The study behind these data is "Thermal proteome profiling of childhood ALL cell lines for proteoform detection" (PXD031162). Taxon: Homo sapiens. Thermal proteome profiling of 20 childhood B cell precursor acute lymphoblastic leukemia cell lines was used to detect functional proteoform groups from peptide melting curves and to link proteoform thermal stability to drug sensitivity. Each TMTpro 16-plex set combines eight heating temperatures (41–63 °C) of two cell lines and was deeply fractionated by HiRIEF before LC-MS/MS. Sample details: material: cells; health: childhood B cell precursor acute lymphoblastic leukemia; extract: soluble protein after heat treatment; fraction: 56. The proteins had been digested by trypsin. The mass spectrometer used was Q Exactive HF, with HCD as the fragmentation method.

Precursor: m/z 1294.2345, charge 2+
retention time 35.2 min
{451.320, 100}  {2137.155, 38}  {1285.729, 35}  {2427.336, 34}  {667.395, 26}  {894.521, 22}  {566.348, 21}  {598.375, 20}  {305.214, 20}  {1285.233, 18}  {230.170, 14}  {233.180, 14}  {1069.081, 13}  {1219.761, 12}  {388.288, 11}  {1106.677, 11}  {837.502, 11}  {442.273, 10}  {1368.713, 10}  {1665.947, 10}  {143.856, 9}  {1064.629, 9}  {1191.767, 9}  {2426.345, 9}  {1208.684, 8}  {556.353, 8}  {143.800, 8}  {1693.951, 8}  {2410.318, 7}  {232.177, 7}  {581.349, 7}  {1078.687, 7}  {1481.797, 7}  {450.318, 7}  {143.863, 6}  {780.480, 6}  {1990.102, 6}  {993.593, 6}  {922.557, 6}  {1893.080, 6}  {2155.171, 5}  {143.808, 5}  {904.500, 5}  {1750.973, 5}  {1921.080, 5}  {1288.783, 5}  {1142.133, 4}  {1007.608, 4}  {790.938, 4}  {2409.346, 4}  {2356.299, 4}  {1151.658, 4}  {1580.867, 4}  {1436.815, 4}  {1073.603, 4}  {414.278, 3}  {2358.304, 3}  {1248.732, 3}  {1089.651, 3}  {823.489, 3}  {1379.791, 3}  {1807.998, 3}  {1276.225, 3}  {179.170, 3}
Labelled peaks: 451.320 (y1 +K(tmtpro)), 566.348 (y2 +D), 667.395 (y3 +T), 780.480 (y4 +L), 837.502 (y5 +G), 894.521 (y6 +G), 1007.608 (y7 +L), 1064.629 (y8 +G), 1151.658 (y9 +S), 1208.684 (y10 +G), 1368.713 (y11 +C(cam)), 1481.797 (y12 +I), 1990.102 (y17), 1073.603 (y18^2+ +R), 442.273 (b1 +(tmtpro)-H), 598.375 (b2 +R), 823.489 (b4 +PQ), 922.557 (b5 +V), 993.593 (b6 +A), 1106.677 (b7 +I), 1219.761 (b8 +I), 1379.791 (b9 +C(cam)), 1436.815 (b10 +G), 1580.867 (b12 +SG), 790.938 (b12^2+), 1693.951 (b13 +L), 1750.973 (b14 +G), 1807.998 (b15 +G), 904.500 (b15^2+), 1921.080 (b16 +L), 2137.155 (b18 +TD), 1069.081 (b18^2+), 581.349 (b2-NH3), 1089.651 (b7-NH3), 414.278 (a1), 1078.687 (a7), 1191.767 (a8), 1665.947 (a13), 1893.080 (a16), 1285.233 (precursor-H2O^2+), 1285.729 (precursor-NH3^2+), 305.214 (whole tag)
Likeliest peptide: (tmtpro)-HRPQVAIIC(cam)GSGLGGLTDK(tmtpro), near certain, 99%
Formula: C100[13C]14H193N29[15N]4O32S
Calculated mass: 2586.4561 Da
Matched intensity: 75%
Bonds covered: 17 of 18
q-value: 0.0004
From protein: Purine nucleoside phosphorylase (PNP, P00491)
Organism: Homo sapiens
Precursor neutral mass: 2586.454 Da
Order not fixed by the main ion series: P3-Q4